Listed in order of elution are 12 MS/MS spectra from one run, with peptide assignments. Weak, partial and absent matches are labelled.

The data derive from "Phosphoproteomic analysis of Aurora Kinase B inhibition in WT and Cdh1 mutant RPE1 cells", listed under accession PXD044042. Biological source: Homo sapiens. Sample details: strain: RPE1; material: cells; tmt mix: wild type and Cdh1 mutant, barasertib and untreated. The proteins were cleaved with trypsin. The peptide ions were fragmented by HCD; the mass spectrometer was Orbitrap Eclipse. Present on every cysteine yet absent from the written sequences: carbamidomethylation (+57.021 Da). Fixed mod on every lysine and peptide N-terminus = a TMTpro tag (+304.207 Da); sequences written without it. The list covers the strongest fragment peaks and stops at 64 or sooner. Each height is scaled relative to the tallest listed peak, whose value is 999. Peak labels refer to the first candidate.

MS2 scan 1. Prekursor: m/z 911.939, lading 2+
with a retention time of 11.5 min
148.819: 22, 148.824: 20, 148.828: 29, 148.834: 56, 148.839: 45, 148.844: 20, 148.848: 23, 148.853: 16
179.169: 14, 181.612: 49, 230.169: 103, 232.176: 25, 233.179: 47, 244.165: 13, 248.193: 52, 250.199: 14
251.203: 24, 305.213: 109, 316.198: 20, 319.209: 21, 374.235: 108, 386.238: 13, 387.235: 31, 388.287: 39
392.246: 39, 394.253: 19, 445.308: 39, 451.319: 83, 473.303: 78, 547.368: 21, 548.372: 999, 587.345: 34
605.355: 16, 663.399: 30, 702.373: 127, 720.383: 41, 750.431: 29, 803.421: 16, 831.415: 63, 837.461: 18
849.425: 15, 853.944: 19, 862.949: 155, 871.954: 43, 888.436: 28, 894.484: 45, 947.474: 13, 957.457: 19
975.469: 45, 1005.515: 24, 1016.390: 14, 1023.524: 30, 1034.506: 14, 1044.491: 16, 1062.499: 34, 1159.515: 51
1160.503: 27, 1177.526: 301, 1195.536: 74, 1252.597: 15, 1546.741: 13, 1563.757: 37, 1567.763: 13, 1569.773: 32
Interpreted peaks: 451.319 (y1+ +K) | 548.372 (y2+ +P) | 663.399 (y3+ +D) | 750.431 (y4+ +S) | 837.461 (y5+ +S) | 894.484 (y6+ +G) | 1023.524 (y7+ +E) | 1252.597 (y9+ +ND) | 1005.515 (y7-H2O+) | 473.303 (b2-H3PO4+) | 587.345 (b3-H3PO4+) | 702.373 (b4-H3PO4+) | 831.415 (b5-H3PO4+) | 888.436 (b6-H3PO4+) | 975.469 (b7-H3PO4+) | 1062.499 (b8-H3PO4+) | 1177.526 (b9-H3PO4+) | 862.949 (prec-H3PO4++) | 305.213 (cleaved tag)
Match: S[+79.9663]VNDEGSSDPK, probability 0.99
Elemental formula: C60[13C]14H122N15[15N]4O31P
Calculated monoisotopic mass: 1821.8643 Da
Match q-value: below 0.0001

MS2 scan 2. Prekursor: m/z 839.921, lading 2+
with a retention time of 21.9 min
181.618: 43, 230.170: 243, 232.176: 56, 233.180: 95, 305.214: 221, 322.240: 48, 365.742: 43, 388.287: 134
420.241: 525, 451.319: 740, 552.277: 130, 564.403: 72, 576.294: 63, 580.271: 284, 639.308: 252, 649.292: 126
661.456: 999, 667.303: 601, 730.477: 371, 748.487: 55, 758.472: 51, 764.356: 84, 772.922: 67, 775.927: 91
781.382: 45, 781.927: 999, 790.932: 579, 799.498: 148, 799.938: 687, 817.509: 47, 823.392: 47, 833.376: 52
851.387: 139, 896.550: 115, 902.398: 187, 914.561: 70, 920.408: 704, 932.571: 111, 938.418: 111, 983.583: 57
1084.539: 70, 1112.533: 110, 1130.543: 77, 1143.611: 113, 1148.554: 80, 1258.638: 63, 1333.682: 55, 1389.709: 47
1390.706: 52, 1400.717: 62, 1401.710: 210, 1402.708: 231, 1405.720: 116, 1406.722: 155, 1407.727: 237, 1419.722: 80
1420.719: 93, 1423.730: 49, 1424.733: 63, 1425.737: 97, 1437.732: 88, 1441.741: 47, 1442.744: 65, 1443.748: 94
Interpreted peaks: 451.319 (y1+ +K) | 564.403 (y2+ +L) | 661.456 (y3+ +P) | 420.241 (b1+ +D) | 580.271 (b2+ +C) | 667.303 (b3+ +S) | 764.356 (b4+ +P) | 851.387 (b5+ +S) | 730.477 (y4-H3PO4+) | 365.742 (y4-H3PO4++) | 817.509 (y5-H3PO4+) | 914.561 (y6-H3PO4+) | 649.292 (b3-H2O+) | 833.376 (b5-H2O+) | 920.408 (b6-H3PO4+) | 1130.543 (b8-H3PO4+) | 552.277 (a2+) | 639.308 (a3+) | 823.392 (a5+) | 790.932 (prec-H3PO4++) | 305.214 (cleaved tag)
Match: DCSPSS[+79.9663]PLK, probability 0.95
Elemental formula: C56[13C]14H118N13[15N]4O25PS
Calculated monoisotopic mass: 1677.8294 Da
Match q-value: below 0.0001

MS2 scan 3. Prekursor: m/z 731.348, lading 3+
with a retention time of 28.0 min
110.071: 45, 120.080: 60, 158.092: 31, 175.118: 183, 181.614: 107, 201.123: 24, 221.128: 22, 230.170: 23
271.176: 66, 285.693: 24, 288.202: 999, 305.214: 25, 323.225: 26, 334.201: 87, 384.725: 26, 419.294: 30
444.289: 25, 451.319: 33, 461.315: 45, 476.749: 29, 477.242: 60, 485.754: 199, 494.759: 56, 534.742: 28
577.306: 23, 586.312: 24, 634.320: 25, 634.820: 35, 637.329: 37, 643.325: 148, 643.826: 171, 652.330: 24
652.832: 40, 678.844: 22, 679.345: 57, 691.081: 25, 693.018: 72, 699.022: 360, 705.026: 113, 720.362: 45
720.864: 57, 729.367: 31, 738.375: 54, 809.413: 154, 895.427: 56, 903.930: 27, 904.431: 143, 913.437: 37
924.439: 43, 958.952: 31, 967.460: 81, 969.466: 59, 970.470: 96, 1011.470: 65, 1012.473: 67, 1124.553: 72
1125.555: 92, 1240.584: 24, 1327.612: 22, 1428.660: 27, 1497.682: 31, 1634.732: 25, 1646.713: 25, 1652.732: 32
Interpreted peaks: 175.118 (y1+ +R) | 288.202 (y2+ +I) | 637.329 (y5+ +FSD) | 738.375 (y6+ +T) | 809.413 (y7+ +A) | 924.439 (y8+ +D) | 1011.470 (y9+ +S) | 1124.553 (y10+ +L) | 461.315 (b1+ +R) | 534.742 (b6++) | 158.092 (y1-NH3+) | 271.176 (y2-NH3+) | 720.362 (y6-H2O+) | 334.201 (b3-H3PO4++) | 384.725 (b4-H3PO4++) | 485.754 (b6-H3PO4++) | 643.325 (b9-H3PO4++) | 678.844 (b10-H3PO4++) | 729.367 (b11-H3PO4++) | 903.930 (b14-H3PO4++) | 201.123 (internal-LS) | 110.071 (immonium H) | 120.080 (immonium F) | 305.214 (cleaved tag) | 643.826 (b9-H3PO4++ isotope) | 1012.473 (y9+ isotope) | 1125.555 (y10+ isotope)
Match: RHS[+79.9663]TSDLSDATFSDIR, probability 0.95
Elemental formula: C82[13C]7H144N25[15N]2O35P
Calculated monoisotopic mass: 2191.0231 Da

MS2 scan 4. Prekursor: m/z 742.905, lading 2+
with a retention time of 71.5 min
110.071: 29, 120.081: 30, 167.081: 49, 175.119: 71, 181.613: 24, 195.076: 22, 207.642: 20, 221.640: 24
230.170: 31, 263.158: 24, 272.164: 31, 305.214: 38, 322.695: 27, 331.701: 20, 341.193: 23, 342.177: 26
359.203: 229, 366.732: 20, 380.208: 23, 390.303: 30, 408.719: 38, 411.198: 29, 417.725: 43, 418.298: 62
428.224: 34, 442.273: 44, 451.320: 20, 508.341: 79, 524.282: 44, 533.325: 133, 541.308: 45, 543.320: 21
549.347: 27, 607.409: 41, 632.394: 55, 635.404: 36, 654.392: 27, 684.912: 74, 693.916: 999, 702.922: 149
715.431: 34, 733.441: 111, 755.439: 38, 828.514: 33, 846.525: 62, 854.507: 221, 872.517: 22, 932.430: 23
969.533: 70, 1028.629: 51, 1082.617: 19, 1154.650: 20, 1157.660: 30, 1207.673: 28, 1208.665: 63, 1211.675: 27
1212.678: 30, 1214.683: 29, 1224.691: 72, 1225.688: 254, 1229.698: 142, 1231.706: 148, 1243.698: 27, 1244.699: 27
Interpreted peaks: 175.119 (y1+ +R) | 359.203 (y3+ +PS) | 418.298 (b1+ +L) | 533.325 (b2+ +D) | 632.394 (b3+ +V) | 733.441 (b4+ +T) | 846.525 (b5+ +I) | 341.193 (y3-H2O+) | 342.177 (y3-NH3+) | 428.224 (y4-H3PO4+) | 541.308 (y5-H3PO4+) | 654.392 (y6-H3PO4+) | 755.439 (y7-H3PO4+) | 854.507 (y8-H3PO4+) | 969.533 (y9-H3PO4+) | 715.431 (b4-H2O+) | 828.514 (b5-H2O+) | 1028.629 (b7-H3PO4+) | 390.303 (a1+) | 693.916 (prec-H3PO4++) | 305.214 (cleaved tag)
Match: LDVTILS[+79.9663]PSR, probability 0.99
Elemental formula: C56[13C]7H111N14[15N]2O22P
Calculated monoisotopic mass: 1483.7972 Da
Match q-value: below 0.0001

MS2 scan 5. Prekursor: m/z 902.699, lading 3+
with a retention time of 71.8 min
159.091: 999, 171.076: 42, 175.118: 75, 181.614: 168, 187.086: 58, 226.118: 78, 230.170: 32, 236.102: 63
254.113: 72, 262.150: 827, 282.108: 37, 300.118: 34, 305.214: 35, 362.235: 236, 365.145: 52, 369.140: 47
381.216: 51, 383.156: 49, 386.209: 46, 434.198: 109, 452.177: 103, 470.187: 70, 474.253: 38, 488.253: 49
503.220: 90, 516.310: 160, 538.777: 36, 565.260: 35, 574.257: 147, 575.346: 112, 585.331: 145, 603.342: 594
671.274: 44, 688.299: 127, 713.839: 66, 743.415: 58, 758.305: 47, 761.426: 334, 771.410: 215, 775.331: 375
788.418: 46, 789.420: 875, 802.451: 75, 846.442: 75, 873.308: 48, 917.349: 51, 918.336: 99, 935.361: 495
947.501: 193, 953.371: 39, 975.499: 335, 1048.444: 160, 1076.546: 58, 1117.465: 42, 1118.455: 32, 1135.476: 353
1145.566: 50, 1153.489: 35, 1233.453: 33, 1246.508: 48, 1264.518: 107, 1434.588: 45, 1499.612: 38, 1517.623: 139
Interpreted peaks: 175.118 (y1+ +R) | 262.150 (y2+ +S) | 434.198 (y4+ +GD) | 873.308 (y8+) | 1233.453 (y11+ +SLC) | 362.235 (b1+ +G) | 516.310 (b3+ +PG) | 603.342 (b4+ +S) | 789.420 (b5+ +W) | 975.499 (b6+ +W) | 1076.546 (b7+ +T) | 503.220 (y5-H3PO4+) | 574.257 (y6-H3PO4+) | 688.299 (y7-H3PO4+) | 775.331 (y8-H3PO4+) | 935.361 (y9-H3PO4+) | 1048.444 (y10-H3PO4+) | 1135.476 (y11-H3PO4+) | 1264.518 (y12-H3PO4+) | 585.331 (b4-H2O+) | 771.410 (b5-H2O+) | 1145.566 (b8-H3PO4+) | 575.346 (a4+) | 761.426 (a5+) | 947.501 (a6+) | 159.091 (immonium W) | 305.214 (cleaved tag)
Match: GPGSWWTS[+79.9663]TESLCSNAS[+79.9663]GDSR, probability 0.85; or GPGSWWTST[+79.9663]ESLCSNAS[+79.9663]GDSR, probability 0.15
Elemental formula: C100[13C]7H163N29[15N]2O45P2S
Calculated monoisotopic mass: 2705.0791 Da

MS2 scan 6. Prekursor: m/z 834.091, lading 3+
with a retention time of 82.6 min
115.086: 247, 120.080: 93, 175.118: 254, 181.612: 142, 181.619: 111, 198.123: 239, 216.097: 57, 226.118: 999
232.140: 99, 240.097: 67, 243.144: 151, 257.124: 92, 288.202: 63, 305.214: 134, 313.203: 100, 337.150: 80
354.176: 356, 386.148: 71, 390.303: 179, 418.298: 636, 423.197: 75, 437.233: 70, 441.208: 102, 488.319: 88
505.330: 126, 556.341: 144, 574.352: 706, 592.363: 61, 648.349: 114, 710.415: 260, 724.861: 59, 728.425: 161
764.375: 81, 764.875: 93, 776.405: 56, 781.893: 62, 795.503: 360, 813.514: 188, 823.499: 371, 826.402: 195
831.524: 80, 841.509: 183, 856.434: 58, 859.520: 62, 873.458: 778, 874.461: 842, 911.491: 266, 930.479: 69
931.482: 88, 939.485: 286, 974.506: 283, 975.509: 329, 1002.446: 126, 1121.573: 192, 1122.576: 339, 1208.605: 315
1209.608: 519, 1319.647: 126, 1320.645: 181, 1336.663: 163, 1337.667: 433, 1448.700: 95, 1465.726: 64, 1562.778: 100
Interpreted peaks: 175.118 (y1+ +R) | 288.202 (y2+ +I) | 488.319 (y4+ +SL) | 648.349 (y5+ +C) | 776.405 (y6+ +Q) | 873.458 (y7+ +P) | 437.233 (y7++) | 974.506 (y8+ +T) | 1121.573 (y9+ +F) | 1208.605 (y10+ +S) | 1336.663 (y11+ +Q) | 418.298 (b1+ +L) | 505.330 (b2+ +S) | 826.402 (b5+ +S[+79.9663]PG) | 939.485 (b6+ +L) | 856.434 (y7-NH3+) | 1319.647 (y11-NH3+) | 574.352 (b3-H3PO4+) | 728.425 (b5-H3PO4+) | 841.509 (b6-H3PO4+) | 390.303 (a1+) | 911.491 (a6+) | 354.176 (internal-PQQ) | 386.148 (internal-PQC) | 441.208 (internal-PQQS) | 120.080 (immonium F) | 305.214 (cleaved tag) | 874.461 (y7+ isotope) | 975.509 (y8+ isotope) | 1320.645 (y11-NH3+ isotope)
Match: LSS[+79.9663]PGLPQQSFTPQCSLIR, probability 0.99
Elemental formula: C100[13C]7H176N27[15N]2O35PS
Calculated monoisotopic mass: 2499.2518 Da

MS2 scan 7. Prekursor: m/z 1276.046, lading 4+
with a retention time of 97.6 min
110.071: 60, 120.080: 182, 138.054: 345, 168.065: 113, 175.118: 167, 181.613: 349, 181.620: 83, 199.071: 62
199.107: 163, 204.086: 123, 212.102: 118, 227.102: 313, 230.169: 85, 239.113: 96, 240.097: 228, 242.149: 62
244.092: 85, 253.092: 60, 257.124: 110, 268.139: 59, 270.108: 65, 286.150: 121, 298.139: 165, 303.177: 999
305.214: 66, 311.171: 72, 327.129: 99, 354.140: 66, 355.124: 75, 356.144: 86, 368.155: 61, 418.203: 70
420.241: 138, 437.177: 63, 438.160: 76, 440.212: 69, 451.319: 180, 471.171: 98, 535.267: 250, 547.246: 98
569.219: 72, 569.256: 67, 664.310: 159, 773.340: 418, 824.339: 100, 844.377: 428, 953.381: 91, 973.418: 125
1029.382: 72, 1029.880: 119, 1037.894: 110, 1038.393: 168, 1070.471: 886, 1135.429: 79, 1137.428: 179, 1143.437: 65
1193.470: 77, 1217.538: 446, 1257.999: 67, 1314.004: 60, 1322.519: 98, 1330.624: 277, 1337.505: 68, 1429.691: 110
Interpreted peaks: 175.118 (y1+ +R) | 303.177 (y2+ +Q) | 418.203 (y3+ +D) | 547.246 (y4+ +E) | 773.340 (y6+ +PE) | 844.377 (y7+ +A) | 973.418 (y8+ +E) | 1070.471 (y9+ +P) | 1217.538 (y10+ +F) | 1330.624 (y11+ +I) | 1429.691 (y12+ +V) | 420.241 (b1+ +D) | 535.267 (b2+ +D) | 664.310 (b3+ +E) | 824.339 (b4+ +C) | 953.381 (b5+ +E) | 286.150 (y2-NH3+) | 1137.428 (b7-H3PO4+) | 1337.505 (b9-H3PO4+) | 1037.894 (b15-H3PO4++) | 1143.437 (b17-H3PO4++) | 199.107 (internal-PE-CO) | 212.102 (internal-PN) | 227.102 (internal-PE) | 242.149 (internal-LQ) | 244.092 (internal-EN) | 253.092 (internal-HD) | 257.124 (internal-QQ) | 298.139 (internal-PEA) | 311.171 (internal-PNV) | 327.129 (internal-DPN) | 356.144 (internal-PEE) | 440.212 (internal-PNVE) | 471.171 (internal-PEED) | 569.256 (internal-PNVEE) | 110.071 (immonium H) | 120.080 (immonium F) | 305.214 (cleaved tag) | 1038.393 (b15-H3PO4++ isotope)
Match: DDECES[+79.9663]DAENEQNHDPNVEEFLQQQDTAVIFPEAPEEDQR, probability 0.99
Elemental formula: C202[13C]7H312N55[15N]2O88PS
Calculated monoisotopic mass: 5100.1325 Da
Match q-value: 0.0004

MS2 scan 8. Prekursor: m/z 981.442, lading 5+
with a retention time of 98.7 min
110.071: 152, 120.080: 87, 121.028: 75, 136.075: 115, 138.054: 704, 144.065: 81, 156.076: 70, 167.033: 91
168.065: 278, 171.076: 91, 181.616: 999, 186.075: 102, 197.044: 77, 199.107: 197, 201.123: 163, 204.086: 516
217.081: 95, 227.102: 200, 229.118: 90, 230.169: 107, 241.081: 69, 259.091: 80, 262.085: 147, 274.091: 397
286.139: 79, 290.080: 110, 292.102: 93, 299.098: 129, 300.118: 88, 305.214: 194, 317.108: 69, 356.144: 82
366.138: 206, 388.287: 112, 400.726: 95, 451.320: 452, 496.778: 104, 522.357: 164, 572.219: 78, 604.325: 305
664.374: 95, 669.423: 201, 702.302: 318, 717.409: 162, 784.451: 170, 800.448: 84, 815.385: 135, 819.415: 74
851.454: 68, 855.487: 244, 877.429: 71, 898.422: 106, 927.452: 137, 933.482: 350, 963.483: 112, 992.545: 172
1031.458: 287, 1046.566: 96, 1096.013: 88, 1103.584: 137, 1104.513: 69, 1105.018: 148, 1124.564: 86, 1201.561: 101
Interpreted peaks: 451.320 (y1+ +K) | 522.357 (y2+ +A) | 669.423 (y3+ +F) | 784.451 (y4+ +D) | 855.487 (y5+ +A) | 992.545 (y6+ +H) | 496.778 (y6++) | 1104.513 (y17++) | 702.302 (b3+ +ST[+79.9663]E) | 815.385 (b4+ +L) | 1031.458 (b6+ +TD) | 1201.561 (b8+ +LG) | 1096.013 (y17-NH3++) | 604.325 (b3-H3PO4+) | 717.409 (b4-H3PO4+) | 898.422 (b5-H2O+) | 933.482 (b6-H3PO4+) | 1046.566 (b7-H3PO4+) | 1103.584 (b8-H3PO4+) | 286.139 (internal-DLG) | 299.098 (internal-DNS-H2O) | 317.108 (internal-DNS) | 356.144 (internal-PEE) | 572.219 (internal-PEETD) | 110.071 (immonium H) | 120.080 (immonium F) | 305.214 (cleaved tag) | 1105.018 (y17++ isotope)
Match: ST[+79.9663]ELTDLGLDSLDNSVTCECTPEETDSSENNLHADFAK, probability 0.55; or S[+79.9663]TELTDLGLDSLDNSVTCECTPEETDSSENNLHADFAK, probability 0.30

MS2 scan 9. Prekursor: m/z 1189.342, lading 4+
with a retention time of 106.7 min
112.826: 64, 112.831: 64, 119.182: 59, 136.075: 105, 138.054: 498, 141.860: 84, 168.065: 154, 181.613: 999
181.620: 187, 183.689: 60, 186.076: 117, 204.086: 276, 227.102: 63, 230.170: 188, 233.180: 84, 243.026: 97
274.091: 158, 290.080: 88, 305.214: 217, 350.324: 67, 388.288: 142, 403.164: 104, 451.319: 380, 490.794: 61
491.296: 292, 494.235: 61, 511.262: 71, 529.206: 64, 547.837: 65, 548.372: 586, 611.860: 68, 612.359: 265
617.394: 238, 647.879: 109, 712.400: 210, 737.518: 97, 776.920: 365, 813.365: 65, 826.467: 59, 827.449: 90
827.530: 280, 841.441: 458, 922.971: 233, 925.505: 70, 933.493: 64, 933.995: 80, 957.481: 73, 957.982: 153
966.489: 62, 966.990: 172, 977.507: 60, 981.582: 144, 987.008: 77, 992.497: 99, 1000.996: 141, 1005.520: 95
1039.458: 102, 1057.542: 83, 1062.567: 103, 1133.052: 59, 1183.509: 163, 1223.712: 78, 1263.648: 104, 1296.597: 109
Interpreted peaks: 451.319 (y1+ +K) | 548.372 (y2+ +P) | 925.505 (y5+ +PLS[+79.9663]) | 737.518 (b1+ +K) | 981.582 (b3+ +ED) | 491.296 (b3++) | 547.837 (b4++ +L) | 1223.712 (b5+ +E) | 612.359 (b5++) | 647.879 (b6++ +A) | 712.400 (b7++ +E) | 776.920 (b8++ +E) | 841.441 (b9++ +E) | 922.971 (b10++ +Y) | 966.489 (b11++ +S) | 617.394 (y3-H3PO4+) | 827.530 (y5-H3PO4+) | 933.493 (y14-H3PO4++) | 1005.520 (y16-H3PO4++) | 957.481 (b11-H2O++) | 957.982 (b11-NH3++) | 1000.996 (b12-H2O++) | 1057.542 (b13-H2O++) | 227.102 (internal-PE) | 290.080 (internal-CE) | 403.164 (internal-LCE) | 511.262 (internal-PEQR) | 529.206 (internal-PGMQD) | 136.075 (immonium Y) | 305.214 (cleaved tag) | 933.995 (y14-H3PO4++ isotope)
Match: KEDLEAEEEYSSLCELLGSPEQRPGMQDPLS[+79.9663]PK, probability 0.99
Elemental formula: C183[13C]21H329N44[15N]6O72PS2
Calculated monoisotopic mass: 4753.3326 Da
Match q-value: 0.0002

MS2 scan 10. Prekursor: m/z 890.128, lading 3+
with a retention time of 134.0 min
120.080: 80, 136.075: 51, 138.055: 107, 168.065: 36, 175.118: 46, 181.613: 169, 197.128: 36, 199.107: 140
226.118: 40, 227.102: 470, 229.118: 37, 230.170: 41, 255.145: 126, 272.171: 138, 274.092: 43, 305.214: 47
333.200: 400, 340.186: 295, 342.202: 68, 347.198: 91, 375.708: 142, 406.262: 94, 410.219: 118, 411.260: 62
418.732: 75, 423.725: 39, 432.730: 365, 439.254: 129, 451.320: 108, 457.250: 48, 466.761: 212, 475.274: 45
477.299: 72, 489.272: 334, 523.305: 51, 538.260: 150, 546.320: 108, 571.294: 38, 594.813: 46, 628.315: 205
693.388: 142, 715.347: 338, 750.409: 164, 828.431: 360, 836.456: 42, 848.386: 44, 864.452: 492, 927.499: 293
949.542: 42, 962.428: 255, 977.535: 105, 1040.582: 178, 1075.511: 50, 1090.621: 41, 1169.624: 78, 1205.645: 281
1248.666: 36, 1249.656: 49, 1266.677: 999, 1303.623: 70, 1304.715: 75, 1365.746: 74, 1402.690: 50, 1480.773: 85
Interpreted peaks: 175.118 (y1+ +R) | 272.171 (y2+ +P) | 457.250 (y4+ +GQ) | 571.294 (y5+ +N) | 628.315 (y6+ +G) | 715.347 (y7+ +S) | 828.431 (y8+ +I) | 927.499 (y9+ +V) | 1040.582 (y10+ +I) | 1169.624 (y11+ +E) | 1266.677 (y12+ +P) | 1365.746 (y13+ +V) | 1480.773 (y14+ +D) | 406.262 (b1+ +T) | 477.299 (b2+ +A) | 848.386 (b5+ +S[+79.9663]FG) | 962.428 (b6+ +N) | 1075.511 (b7+ +I) | 1303.623 (b9+ +LD) | 1402.690 (b10+ +V) | 255.145 (y2-NH3+) | 1248.666 (y12-H2O+) | 1249.656 (y12-NH3+) | 546.320 (b3-H3PO4+) | 693.388 (b4-H3PO4+) | 750.409 (b5-H3PO4+) | 864.452 (b6-H3PO4+) | 977.535 (b7-H3PO4+) | 1090.621 (b8-H3PO4+) | 1205.645 (b9-H3PO4+) | 1304.715 (b10-H3PO4+) | 197.128 (internal-VP) | 199.107 (internal-PE-CO) | 226.118 (internal-QP) | 227.102 (internal-PE) | 229.118 (internal-LD) | 340.186 (internal-PEI) | 342.202 (internal-ILD) | 439.254 (internal-VPEI) | 120.080 (immonium F) | 305.214 (cleaved tag)
Match: TAS[+79.9663]FGNILDVPEIVISGNGQPR, probability 0.99
Elemental formula: C108[13C]7H188N29[15N]2O39P
Calculated monoisotopic mass: 2667.3594 Da
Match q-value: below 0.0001

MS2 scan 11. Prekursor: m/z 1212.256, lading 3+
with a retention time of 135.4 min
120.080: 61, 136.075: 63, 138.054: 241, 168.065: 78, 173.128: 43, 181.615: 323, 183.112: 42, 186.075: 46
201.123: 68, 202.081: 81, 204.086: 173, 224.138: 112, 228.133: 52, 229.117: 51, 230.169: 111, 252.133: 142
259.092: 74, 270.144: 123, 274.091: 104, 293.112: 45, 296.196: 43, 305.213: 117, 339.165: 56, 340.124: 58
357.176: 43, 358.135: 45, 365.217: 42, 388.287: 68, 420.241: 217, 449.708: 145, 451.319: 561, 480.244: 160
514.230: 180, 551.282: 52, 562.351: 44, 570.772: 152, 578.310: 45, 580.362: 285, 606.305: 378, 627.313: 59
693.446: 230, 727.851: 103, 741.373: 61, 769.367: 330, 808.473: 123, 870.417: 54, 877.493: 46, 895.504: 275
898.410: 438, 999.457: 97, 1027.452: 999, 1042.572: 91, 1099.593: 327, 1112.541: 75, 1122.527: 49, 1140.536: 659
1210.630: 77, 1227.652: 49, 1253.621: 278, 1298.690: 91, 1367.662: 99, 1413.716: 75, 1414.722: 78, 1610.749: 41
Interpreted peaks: 451.319 (y1+ +K) | 580.362 (y2+ +E) | 693.446 (y3+ +L) | 808.473 (y4+ +D) | 895.504 (y5+ +S) | 1042.572 (y6+ +F) | 1099.593 (y7+ +G) | 1227.652 (y8+ +Q) | 1298.690 (y9+ +A) | 1413.716 (y10+ +D) | 420.241 (b1+ +D) | 606.305 (b3+ +GE) | 769.367 (b4+ +Y) | 898.410 (b5+ +E) | 1027.452 (b6+ +E) | 1140.536 (b7+ +L) | 1253.621 (b8+ +L) | 1367.662 (b9+ +N) | 562.351 (y2-H2O+) | 877.493 (y5-H2O+) | 1210.630 (y8-NH3+) | 1122.527 (b7-H2O+) | 1610.749 (b12-H3PO4+) | 578.310 (a3+) | 741.373 (a4+) | 870.417 (a5+) | 999.457 (a6+) | 1112.541 (a7+) | 173.128 (internal-IS-CO) | 183.112 (internal-IS-H2O) | 201.123 (internal-IS) | 202.081 (internal-NS) | 228.133 (internal-LN) | 229.117 (internal-LD) | 259.092 (internal-EE) | 293.112 (internal-EY) | 120.080 (immonium F) | 136.075 (immonium Y) | 305.213 (cleaved tag) | 1414.722 (y10+ isotope)
Match: DGEYEELLNSSS[+79.9663]ISSLLDAQGFSDLEK, probability 0.30; or DGEYEELLNSS[+79.9663]SISSLLDAQGFSDLEK, probability 0.25; or DGEYEELLNSSSIS[+79.9663]SLLDAQGFSDLEK, probability 0.20; or DGEYEELLNSSSISS[+79.9663]LLDAQGFSDLEK, probability 0.20

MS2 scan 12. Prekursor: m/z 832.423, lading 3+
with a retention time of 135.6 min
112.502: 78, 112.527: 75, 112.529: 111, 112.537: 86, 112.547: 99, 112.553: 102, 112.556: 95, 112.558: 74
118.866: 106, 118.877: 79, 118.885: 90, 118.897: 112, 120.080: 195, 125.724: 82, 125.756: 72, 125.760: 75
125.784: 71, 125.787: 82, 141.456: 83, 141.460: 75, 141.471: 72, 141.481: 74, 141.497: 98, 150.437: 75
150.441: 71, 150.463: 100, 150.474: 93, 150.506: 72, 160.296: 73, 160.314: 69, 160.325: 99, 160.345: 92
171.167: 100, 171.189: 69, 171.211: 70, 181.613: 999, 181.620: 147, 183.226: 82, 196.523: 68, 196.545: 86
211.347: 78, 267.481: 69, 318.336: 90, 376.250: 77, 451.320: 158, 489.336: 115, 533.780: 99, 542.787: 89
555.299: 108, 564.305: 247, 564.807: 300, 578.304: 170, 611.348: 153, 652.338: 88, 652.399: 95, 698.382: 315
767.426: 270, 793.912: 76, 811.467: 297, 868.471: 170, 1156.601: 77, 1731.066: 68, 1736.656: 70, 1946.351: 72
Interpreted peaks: 451.320 (y1+ +K) | 611.348 (y2+ +C) | 698.382 (y3+ +S) | 811.467 (y4+ +L) | 376.250 (b1+ +A) | 489.336 (b2+ +L) | 652.399 (b3+ +Y) | 767.426 (b4+ +D) | 868.471 (b5+ +T) | 120.080 (immonium F)
Match: ALYDTFS[+79.9663]AFGNILSCK, probability 0.98
Elemental formula: C98[13C]14H174N21[15N]4O34PS
Calculated monoisotopic mass: 2494.2464 Da
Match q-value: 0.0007